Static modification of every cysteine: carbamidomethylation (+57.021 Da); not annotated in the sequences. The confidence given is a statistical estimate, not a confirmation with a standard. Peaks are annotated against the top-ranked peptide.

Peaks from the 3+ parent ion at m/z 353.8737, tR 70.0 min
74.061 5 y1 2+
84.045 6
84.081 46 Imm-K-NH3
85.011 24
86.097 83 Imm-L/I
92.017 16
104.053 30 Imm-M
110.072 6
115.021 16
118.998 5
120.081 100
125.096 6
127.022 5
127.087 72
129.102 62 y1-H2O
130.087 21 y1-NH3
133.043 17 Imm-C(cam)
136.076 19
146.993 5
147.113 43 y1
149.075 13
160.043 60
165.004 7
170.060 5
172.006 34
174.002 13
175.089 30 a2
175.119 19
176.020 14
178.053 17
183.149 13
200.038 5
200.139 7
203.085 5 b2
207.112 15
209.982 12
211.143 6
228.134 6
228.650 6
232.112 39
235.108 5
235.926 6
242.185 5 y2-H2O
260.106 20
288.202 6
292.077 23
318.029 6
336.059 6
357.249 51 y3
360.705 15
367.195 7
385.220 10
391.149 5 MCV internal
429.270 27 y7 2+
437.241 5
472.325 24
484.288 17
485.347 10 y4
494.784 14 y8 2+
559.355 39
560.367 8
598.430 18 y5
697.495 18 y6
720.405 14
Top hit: AMCVLKPLK
Assignment confidence: 0.99
Mods: only the fixed ones
Bond coverage: 7 of 8
Observed mass: 1058.599 Da

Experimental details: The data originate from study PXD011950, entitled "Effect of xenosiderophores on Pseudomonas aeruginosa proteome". Sample organism: Pseudomonas aeruginosa PAO1. Sample conditions: strain: PAO1; material: cell lysate; medium: iron-starvation medium. For digestion, trypsin was used. The experiment used Q Exactive as its mass spectrometer.